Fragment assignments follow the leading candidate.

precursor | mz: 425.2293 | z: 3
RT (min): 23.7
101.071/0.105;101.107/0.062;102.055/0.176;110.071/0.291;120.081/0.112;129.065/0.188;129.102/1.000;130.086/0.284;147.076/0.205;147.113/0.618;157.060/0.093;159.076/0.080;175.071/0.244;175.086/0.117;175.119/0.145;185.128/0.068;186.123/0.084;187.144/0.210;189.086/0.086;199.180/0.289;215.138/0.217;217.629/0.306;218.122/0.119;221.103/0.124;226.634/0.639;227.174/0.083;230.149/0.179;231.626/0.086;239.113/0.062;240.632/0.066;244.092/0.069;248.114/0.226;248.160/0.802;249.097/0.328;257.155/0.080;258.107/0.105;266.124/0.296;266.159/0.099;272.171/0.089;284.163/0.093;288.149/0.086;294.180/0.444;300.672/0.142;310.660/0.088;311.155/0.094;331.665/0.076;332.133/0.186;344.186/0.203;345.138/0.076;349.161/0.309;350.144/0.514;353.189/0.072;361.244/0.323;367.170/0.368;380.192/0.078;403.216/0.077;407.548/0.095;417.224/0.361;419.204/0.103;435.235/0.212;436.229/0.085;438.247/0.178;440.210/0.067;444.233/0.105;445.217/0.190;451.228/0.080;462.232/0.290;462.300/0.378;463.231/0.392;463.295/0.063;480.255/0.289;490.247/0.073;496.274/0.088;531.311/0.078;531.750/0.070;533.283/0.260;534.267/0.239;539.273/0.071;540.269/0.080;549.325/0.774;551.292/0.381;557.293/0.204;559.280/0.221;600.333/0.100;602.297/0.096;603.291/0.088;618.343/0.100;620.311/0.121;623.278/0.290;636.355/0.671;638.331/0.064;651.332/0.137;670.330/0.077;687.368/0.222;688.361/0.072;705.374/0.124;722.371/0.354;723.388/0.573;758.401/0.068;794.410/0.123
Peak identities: 147.113: y(1), 248.160: y(2), 361.244: y(3), 549.325: y(5), 636.355: y(6), 723.388: y(7), 266.124: b(2), 367.170: b(3), 480.255: b(4), 240.632: b(4)^2, 551.292: b(5), 638.331: b(6), 129.102: y(1)-H2O, 130.086: y(1)-NH3, 230.149: y(2)-H2O, 531.311: y(5)-H2O, 266.159: y(5)-H2O^2, 618.343: y(6)-H2O, 705.374: y(7)-H2O, 353.189: y(7)-H2O^2, 496.274: y(10)-NH3^2, 248.114: b(2)-H2O, 249.097: b(2)-NH3, 349.161: b(3)-H2O, 350.144: b(3)-NH3, 175.086: b(3)-H2O^2, 463.231: b(4)-NH3, 231.626: b(4)-H2O^2, 533.283: b(5)-H2O, 534.267: b(5)-NH3, 620.311: b(6)-H2O, 310.660: b(6)-H2O^2, 311.155: b(6)-NH3^2, 101.071: a(1), 147.076: SS-CO internal, 157.060: SS-H2O internal, 159.076: AS internal, 175.071: SS internal, 185.128: LA internal, 187.144: TL-CO internal, 189.086: ST internal, 215.138: TL internal, 221.103: HT-H2O internal, 239.113: HT internal, 403.216: STLT internal, 101.107: immonium K, 110.071: immonium H
Call: QHTLASSSTLTK (almost certain, 99%)
Modifications: none
Molecular formula: C53H92N16O20
Monoisotopic mass: 1272.6674 Da
Precursor mass error: -1.0 ppm
Share of listed intensity explained: 59%
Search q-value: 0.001

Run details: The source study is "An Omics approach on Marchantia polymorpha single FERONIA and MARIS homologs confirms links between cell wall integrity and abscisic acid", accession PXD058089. Sample: Marchantia polymorpha. Conditions of this sample: run type: fraction series; material: thallus with rhizoids; pooled conditions: Tak-1, Tak-2, Mpfer-1, Mpmri-1; extract: strong cation exchange fractionation; fraction: SCX fraction 8. The peptides come from proteins digested with trypsin. For these measurements the instrument was Q Exactive Plus and fragmentation was done by HCD.